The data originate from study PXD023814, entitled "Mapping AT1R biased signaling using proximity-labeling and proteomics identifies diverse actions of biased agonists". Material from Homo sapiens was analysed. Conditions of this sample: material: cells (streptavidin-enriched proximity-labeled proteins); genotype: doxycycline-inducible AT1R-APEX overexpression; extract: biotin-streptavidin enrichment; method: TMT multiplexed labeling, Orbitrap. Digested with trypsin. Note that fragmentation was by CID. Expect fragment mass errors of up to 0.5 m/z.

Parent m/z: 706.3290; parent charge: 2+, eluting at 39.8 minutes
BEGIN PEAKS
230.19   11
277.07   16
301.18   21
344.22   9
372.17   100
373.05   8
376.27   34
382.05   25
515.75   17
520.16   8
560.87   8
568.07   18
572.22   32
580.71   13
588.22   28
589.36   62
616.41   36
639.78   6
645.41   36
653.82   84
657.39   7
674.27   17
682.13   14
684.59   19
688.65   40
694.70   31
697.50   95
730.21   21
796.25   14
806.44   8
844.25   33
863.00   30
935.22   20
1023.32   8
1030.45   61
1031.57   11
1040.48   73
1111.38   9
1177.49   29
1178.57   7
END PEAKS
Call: [+229.1629]-AAPFNNWM[+15.9949]ES (confident, 99%)
Mods: a TMT 6/10/11-plex tag on the N-terminus and oxidation on M8
Theoretical neutral mass: 1410.6441 Da
Precursor error: -0.5 ppm
Bond coverage: 7 of 9
From protein: Alpha-actinin-4 (ACTN4, O43707)
Residues: 537-546
Measured neutral mass: 1410.643 Da
Cleavage: one end was not made by the enzyme
Residues the ladder does not order: P3-F4, E9-S10
Assignments: b2 (372.17), precursor-H2O²⁺ (697.50), y8 (1040.48), b7 (1030.45), b4 (616.41), b6 (844.25), b8 (1177.49), a4 (588.22), y3 (382.05), b5 (730.21), b1 (301.18), y4 (568.07), y5 (682.13), y6 (796.25), b7 isotope (1031.57), y9 (1111.38), a2 (344.22), b2 isotope (373.05), y8-NH3 (1023.32), b8 isotope (1178.57)